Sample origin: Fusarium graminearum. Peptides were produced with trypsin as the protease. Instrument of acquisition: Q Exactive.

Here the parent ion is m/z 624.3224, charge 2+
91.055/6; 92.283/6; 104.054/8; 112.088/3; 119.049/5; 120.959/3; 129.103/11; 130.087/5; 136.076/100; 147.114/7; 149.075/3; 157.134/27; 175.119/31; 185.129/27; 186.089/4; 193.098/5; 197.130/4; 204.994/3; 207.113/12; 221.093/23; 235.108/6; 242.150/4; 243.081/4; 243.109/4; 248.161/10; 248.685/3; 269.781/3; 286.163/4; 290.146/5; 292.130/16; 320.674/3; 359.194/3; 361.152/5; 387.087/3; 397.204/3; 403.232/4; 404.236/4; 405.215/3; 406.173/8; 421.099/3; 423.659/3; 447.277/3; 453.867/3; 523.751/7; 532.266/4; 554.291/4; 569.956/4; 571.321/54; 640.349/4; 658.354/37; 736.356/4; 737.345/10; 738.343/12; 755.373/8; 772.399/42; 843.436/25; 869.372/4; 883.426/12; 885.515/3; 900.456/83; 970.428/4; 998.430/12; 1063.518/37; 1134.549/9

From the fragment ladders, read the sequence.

A precursor at m/z 624.3224 with charge 2+ means a neutral mass of 1246.630 Da.

Take water plus a proton (19.018) as the start and read the y series from the C-terminus:
y1 175.119: +156.101 = R
y2 290.146: +115.027 = D
y3 403.232: +113.086 = L/I
y5 571.321: +168.089 = a gap that fits A + P (order open)
y6 658.354: +87.033 = S
y7 772.399: +114.045 = N
y8 843.436: +71.037 = A
y9 900.456: +57.020 = G
y10 1063.518: +163.062 = Y
y11 1134.549: +71.031 = A
The gap from the last y ion to the whole peptide (MH+) is 113.09, which corresponds to L/I

Starting from a proton (1.007), the b series reads from the N-terminus:
b2 185.129: +184.122 = a gap that fits A + L/I (order open)
b4 405.215: +220.086 = a gap that fits G + Y (order open)

That gives LAYGANS<168.089>LDR; these steps do not settle the rest. Read L as L or I.

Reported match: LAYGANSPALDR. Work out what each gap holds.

- PA: calculated 168.090, observed 168.089
Total: 1246.631 Da calculated, 1246.630 Da from the precursor.

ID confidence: 99%
What each peak is: y1 (175.119), y2 (290.146), y3 (403.232), y5 (571.321), y6 (658.354), y7 (772.399), y8 (843.436), y9 (900.456), y10 (1063.518), y10(2+) (532.266), y11 (1134.549), b2 (185.129), b4 (405.215), y5-NH3 (554.291), y6-H2O (640.349), y6-H2O(2+) (320.674), y7-NH3 (755.373), y9-NH3 (883.426), y10-NH3(2+) (523.751), a2 (157.134), int AN (186.089), int YG-CO (193.098), int AY-CO (207.113), int YG (221.093), int AY (235.108), int GAN (243.109), int AYG (292.130), int YGAN (406.173), Imm-R-NH3 (112.088), Imm-Y (136.076)